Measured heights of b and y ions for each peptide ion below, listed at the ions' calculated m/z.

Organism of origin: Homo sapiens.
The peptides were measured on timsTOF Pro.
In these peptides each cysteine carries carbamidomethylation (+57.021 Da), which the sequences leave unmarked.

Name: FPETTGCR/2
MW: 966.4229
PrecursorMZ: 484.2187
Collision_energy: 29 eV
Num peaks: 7
392.17 91 y3
475.22 55 b4
493.22 78 y4
576.27 74 b5
594.27 100 y5
723.31 62 y6
820.36 63 y7

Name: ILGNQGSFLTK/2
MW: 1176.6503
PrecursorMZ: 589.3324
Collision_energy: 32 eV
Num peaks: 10
227.18 63 b2
248.16 56 y2
361.24 60 y3
508.31 46 y4
595.34 47 y5
652.37 100 y6
780.43 69 y7
894.47 31 y8
951.49 47 y9
1064.57 19 y10

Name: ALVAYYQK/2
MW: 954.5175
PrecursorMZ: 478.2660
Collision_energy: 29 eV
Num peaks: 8
275.17 14 y2
284.20 14 b3
355.23 14 b4
438.23 14 y3
601.30 43 y4
672.34 23 y5
771.40 100 y6
884.49 13 y7

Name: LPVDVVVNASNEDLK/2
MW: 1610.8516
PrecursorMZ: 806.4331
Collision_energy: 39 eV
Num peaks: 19
260.20 33 y2
375.22 38 y3
425.24 100 b4
524.31 28 b5
618.31 27 y5
623.38 39 b6
705.34 36 y6
722.44 23 b7
776.38 20 y7
890.42 31 y8
907.52 24 b9
989.49 47 y9
1088.56 59 y10
1108.60 51 b11
1187.63 19 y11
1302.65 33 y12
1401.72 17 y13
1465.75 8 b14
1498.77 10 y14

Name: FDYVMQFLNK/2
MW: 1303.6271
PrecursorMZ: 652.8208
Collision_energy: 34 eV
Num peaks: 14
261.16 12 y2
263.10 40 b2
374.24 17 y3
426.17 17 b3
521.31 22 y4
525.23 15 b4
649.37 24 y5
780.41 100 y6
784.33 8 b6
879.48 9 y7
931.40 15 b7
1042.54 14 y8
1044.49 13 b8
1157.57 8 y9

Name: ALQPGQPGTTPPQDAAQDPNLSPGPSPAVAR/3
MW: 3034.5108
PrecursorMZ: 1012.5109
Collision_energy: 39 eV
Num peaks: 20
313.19 36 b3
416.26 65 y4
426.24 75 y9^2+
513.31 51 y5
595.32 34 b6
631.85 61 y13^2+
689.36 93 y14^2+
697.40 88 y7
753.39 87 y15^2+
850.44 65 b9
851.47 64 y9
938.51 95 y10
951.49 100 b10
1043.02 40 y21^2+
1051.59 32 y11
1093.55 46 y22^2+
1221.11 27 y25^2+
1262.69 39 y13
1362.17 55 y28^2+
1459.72 58 b15

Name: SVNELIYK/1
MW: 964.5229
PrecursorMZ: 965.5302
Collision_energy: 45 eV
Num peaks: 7
310.18 69 y2
423.26 100 y3
430.19 63 b4
543.28 94 b5
656.36 88 b6
665.39 88 y5
819.42 8 b7

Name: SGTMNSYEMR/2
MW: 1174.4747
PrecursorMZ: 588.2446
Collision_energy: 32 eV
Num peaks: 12
246.11 24 b3
306.16 15 y2
377.15 20 b4
435.20 19 y3
491.19 22 b5
578.22 16 b6
598.27 71 y4
685.30 87 y5
799.34 98 y6
930.38 100 y7
1031.43 22 y8
1088.45 10 y9

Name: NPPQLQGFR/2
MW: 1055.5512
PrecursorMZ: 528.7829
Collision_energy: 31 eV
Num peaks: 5
379.21 66 y3
507.27 100 y4
620.35 36 y5
748.41 53 y6
845.46 99 y7

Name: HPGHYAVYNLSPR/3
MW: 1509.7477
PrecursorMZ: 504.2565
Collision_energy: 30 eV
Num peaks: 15
292.14 100 b3
332.15 66 b6^2+
359.20 45 y3
429.20 77 b4
472.29 69 y4
520.24 68 b9^2+
586.33 47 y5
620.30 42 b11^2+
663.30 73 b6
668.83 16 b12^2+
749.39 73 y6
762.37 50 b7
848.46 33 y7
919.50 17 y8
1039.47 28 b9

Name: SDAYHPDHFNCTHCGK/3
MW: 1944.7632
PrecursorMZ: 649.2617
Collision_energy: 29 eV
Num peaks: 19
274.10 40 b3
364.16 29 y3
438.68 86 y7^2+
501.22 42 y4
535.72 32 b9^2+
574.23 34 b5
580.74 61 y9^2+
602.27 31 y5
686.78 100 y11^2+
755.31 46 y12^2+
762.30 54 y6
786.31 45 b7
836.84 40 y13^2+
872.36 55 y14^2+
876.35 41 y7
900.34 62 b15^2+
923.36 38 b8
1070.43 29 b9
1372.55 29 y11

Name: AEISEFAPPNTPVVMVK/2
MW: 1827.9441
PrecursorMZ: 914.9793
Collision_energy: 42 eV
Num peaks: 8
314.17 60 b3
677.31 42 b6
748.35 92 b7
773.46 39 y7
984.55 5 y9
1081.61 100 y10
1152.64 20 y11
1299.71 34 y12

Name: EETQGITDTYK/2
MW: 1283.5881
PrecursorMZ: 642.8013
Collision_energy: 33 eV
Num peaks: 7
310.18 99 y2
360.14 84 b3
411.22 100 y3
526.25 72 y4
627.30 60 y5
797.40 56 y7
874.38 66 b8

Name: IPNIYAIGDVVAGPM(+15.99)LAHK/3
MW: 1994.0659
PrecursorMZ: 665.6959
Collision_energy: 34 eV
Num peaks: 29
284.17 11 y2
325.19 40 b3
355.21 10 y3
356.69 16 y6^2+
385.20 13 y7^2+
420.72 23 y8^2+
438.27 11 b4
468.29 19 y4
470.26 4 y9^2+
601.33 37 b5
615.33 13 y5
662.36 12 y13^2+
672.37 71 b6
697.88 11 y14^2+
712.38 45 y6
769.40 9 y7
779.41 13 y15^2+
785.46 27 b7
840.44 100 y8
842.48 13 b8
892.97 8 y17^2+
939.51 28 y9
941.50 15 y18^2+
957.50 45 b9
1038.58 7 y10
1056.57 15 b10
1155.64 7 b11
1210.62 5 y12
1226.68 5 b12